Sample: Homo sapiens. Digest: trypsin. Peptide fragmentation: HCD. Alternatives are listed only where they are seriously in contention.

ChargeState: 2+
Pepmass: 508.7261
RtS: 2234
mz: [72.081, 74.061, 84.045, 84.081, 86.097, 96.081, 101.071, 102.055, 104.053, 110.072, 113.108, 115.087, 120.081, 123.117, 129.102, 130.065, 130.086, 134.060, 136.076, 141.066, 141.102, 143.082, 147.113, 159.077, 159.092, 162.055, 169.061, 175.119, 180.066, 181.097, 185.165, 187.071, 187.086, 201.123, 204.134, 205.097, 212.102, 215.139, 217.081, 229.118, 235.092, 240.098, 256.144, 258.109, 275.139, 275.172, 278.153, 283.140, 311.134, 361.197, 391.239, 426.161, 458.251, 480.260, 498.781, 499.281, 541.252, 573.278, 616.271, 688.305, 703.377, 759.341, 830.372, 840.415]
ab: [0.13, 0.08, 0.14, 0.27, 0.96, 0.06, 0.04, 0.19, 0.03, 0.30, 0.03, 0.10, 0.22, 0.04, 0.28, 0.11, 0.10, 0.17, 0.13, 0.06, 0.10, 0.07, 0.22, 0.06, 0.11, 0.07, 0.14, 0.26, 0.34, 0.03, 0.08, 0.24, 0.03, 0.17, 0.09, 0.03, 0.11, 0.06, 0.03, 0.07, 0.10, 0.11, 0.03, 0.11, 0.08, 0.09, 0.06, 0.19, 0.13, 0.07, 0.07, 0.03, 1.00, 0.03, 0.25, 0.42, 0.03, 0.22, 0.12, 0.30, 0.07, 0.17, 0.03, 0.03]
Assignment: EGAADDPWR
Probability correct: 99%
Precursor error: +1.7 ppm | Intensity explained: 35% | Bonds covered: 7 of 8 | Source protein: Leukocyte immunoglobulin-like receptor subfamily B member 1 (LILRB1, Q8NHL6) | Location: 360-368 | Precursor neutral mass: 1015.438 Da | Order not shown by the fragments: E1-G2
What each peak is:
ion	m/z
y3	458.251
y5	688.305
y1	175.119
b2	187.071
y4	573.278
a1	102.055
y6	759.341
b2-H2O	169.061
E-H2O immonium	84.045
b4-H2O	311.134
b3	258.109
b3-H2O	240.098
W immonium	159.092
y2	361.197
a2	159.077
b5-H2O	426.161
y7	830.372